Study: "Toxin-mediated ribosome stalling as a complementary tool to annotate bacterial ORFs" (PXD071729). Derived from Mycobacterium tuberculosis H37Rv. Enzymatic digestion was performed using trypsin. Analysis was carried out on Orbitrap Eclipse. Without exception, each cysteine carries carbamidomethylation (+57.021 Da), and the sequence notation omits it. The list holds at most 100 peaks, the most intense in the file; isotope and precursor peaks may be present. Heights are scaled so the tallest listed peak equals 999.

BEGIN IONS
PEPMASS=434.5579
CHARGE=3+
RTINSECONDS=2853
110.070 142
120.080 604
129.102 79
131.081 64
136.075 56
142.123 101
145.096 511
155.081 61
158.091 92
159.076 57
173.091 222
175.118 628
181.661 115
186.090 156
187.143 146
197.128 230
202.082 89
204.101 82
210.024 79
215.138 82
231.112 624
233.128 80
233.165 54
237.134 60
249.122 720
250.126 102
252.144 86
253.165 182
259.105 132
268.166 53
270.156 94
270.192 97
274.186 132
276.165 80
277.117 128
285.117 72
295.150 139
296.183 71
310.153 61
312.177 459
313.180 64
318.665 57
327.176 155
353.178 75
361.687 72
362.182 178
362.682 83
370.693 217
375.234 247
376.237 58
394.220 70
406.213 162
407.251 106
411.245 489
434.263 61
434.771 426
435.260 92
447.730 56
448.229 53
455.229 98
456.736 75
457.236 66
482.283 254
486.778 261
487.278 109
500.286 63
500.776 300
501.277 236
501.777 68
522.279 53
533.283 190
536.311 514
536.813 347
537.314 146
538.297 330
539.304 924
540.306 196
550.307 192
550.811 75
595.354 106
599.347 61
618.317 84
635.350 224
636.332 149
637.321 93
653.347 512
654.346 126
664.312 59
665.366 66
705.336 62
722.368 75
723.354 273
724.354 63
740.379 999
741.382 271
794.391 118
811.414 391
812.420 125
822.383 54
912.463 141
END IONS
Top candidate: EFLTASNGAVHR
Match probability: 0.99
Other candidates: nothing close
Chemical formula: C56H88N18O18
Mass error: -0.4 ppm
Share of listed intensity explained: 61%
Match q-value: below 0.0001
Organism: Mycobacterium tuberculosis
Precursor neutral mass: 1300.652 Da
Order not fixed by the main ion series: E1-F2
Marked peaks: [(110.070, "immonium H"), (120.080, "immonium F"), (131.081, "internal-AS-CO"), (145.096, "internal-TA-CO"), (155.081, "internal-TA-H2O"), (158.091, "y1-NH3"), (159.076, "internal-AS"), (173.091, "internal-TA"), (175.118, "y1"), (187.143, "internal-LT-CO"), (197.128, "internal-LT-H2O"), (202.082, "internal-SN"), (215.138, "internal-LT"), (237.134, "internal-VH"), (249.122, "a2"), (250.126, "a2 M+1"), (259.105, "b2-H2O"), (270.156, "y5++"), (277.117, "b2"), (295.150, "y2-NH3"), (312.177, "y2"), (313.180, "y2 M+1"), (318.665, "y6-NH3++"), (327.176, "y6++"), (361.687, "y7-H2O++"), (362.182, "y7-NH3++"), (362.682, "y7-NH3++ M+1"), (370.693, "y7++"), (394.220, "y3-NH3"), (406.213, "y8++"), (411.245, "y3"), (447.730, "y9-H2O++"), (448.229, "y9-H2O++ M+1"), (456.736, "y9++"), (457.236, "y9++ M+1"), (482.283, "y4"), (522.279, "y5-NH3"), (539.304, "y5"), (540.306, "y5 M+1"), (653.347, "y6"), (654.346, "y6 M+1"), (722.368, "y7-H2O"), (723.354, "y7-NH3"), (724.354, "y7-NH3 M+1"), (740.379, "y7"), (741.382, "y7 M+1"), (794.391, "y8-NH3"), (811.414, "y8"), (812.420, "y8 M+1"), (912.463, "y9")]
Further peaks fit a co-eluting peptide: LRHPDRPAGVPYVTR, charge 4, m/z 434.24; its peaks: b2 270.192, y2 276.165, y3 375.234, b3 407.251, y4 538.297, y5 635.350